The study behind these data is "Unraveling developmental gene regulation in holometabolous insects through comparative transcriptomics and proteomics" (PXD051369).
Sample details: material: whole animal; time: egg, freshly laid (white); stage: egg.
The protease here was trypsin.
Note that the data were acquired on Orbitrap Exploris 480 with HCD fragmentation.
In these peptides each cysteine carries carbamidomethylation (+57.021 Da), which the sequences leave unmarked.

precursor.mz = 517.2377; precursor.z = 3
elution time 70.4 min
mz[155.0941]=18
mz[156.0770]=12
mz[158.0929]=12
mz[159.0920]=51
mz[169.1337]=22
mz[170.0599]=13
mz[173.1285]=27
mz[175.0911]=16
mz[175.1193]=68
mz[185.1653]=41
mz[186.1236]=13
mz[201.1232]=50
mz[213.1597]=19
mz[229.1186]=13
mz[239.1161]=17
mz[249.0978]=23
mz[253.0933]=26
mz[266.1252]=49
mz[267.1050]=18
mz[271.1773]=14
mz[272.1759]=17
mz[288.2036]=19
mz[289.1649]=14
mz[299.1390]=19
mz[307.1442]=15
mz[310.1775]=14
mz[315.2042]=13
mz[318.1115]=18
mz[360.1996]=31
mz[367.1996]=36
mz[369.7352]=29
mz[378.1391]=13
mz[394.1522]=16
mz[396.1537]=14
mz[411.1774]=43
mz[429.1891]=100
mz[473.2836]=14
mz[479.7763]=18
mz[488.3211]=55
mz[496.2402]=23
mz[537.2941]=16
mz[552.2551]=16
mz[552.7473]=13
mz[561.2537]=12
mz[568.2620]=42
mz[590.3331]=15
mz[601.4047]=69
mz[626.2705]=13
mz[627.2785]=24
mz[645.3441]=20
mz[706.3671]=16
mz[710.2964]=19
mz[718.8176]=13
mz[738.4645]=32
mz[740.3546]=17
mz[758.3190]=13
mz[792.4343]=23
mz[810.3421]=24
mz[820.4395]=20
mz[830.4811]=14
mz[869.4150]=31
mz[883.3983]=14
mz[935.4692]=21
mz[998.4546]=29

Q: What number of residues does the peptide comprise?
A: Number of residues: 12.

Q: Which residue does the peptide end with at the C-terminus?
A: K, lysine.

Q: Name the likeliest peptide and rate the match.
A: IWDHEELMEGYK, probability 99%

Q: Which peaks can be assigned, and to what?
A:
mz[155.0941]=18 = n/a
mz[156.0770]=12 = n/a
mz[158.0929]=12 = n/a
mz[159.0920]=51 = imm(W)
mz[169.1337]=22 = n/a
mz[170.0599]=13 = n/a
mz[173.1285]=27 = n/a
mz[175.0911]=16 = n/a
mz[175.1193]=68 = n/a
mz[185.1653]=41 = n/a
mz[186.1236]=13 = n/a
mz[201.1232]=50 = n/a
mz[213.1597]=19 = n/a
mz[229.1186]=13 = n/a
mz[239.1161]=17 = n/a
mz[249.0978]=23 = n/a
mz[253.0933]=26 = n/a
mz[266.1252]=49 = n/a
mz[267.1050]=18 = n/a
mz[271.1773]=14 = n/a
mz[272.1759]=17 = a2
mz[288.2036]=19 = n/a
mz[289.1649]=14 = n/a
mz[299.1390]=19 = n/a
mz[307.1442]=15 = n/a
mz[310.1775]=14 = y2
mz[315.2042]=13 = n/a
mz[318.1115]=18 = int(MEG)
mz[360.1996]=31 = n/a
mz[367.1996]=36 = y3
mz[369.7352]=29 = n/a
mz[378.1391]=13 = n/a
mz[394.1522]=16 = n/a
mz[396.1537]=14 = int(HEE)
mz[411.1774]=43 = n/a
mz[429.1891]=100 = n/a
mz[473.2836]=14 = n/a
mz[479.7763]=18 = n/a
mz[488.3211]=55 = n/a
mz[496.2402]=23 = y4
mz[537.2941]=16 = n/a
mz[552.2551]=16 = b4
mz[552.7473]=13 = n/a
mz[561.2537]=12 = n/a
mz[568.2620]=42 = y9++
mz[590.3331]=15 = n/a
mz[601.4047]=69 = n/a
mz[626.2705]=13 = n/a
mz[627.2785]=24 = y5
mz[645.3441]=20 = n/a
mz[706.3671]=16 = n/a
mz[710.2964]=19 = y11-NH3++
mz[718.8176]=13 = y11++
mz[738.4645]=32 = n/a
mz[740.3546]=17 = y6
mz[758.3190]=13 = n/a
mz[792.4343]=23 = n/a
mz[810.3421]=24 = b6
mz[820.4395]=20 = n/a
mz[830.4811]=14 = n/a
mz[869.4150]=31 = y7
mz[883.3983]=14 = n/a
mz[935.4692]=21 = n/a
mz[998.4546]=29 = y8
Probably co-isolated: HQYPVEEHTVATDDGYHLTVLR [z=5] - 175.1193 y1 | 266.1252 b2 | 288.2036 y2 | 429.1891 b3 | 488.3211 y4 | 601.4047 y5 | 738.4645 y6 | 883.3983 b7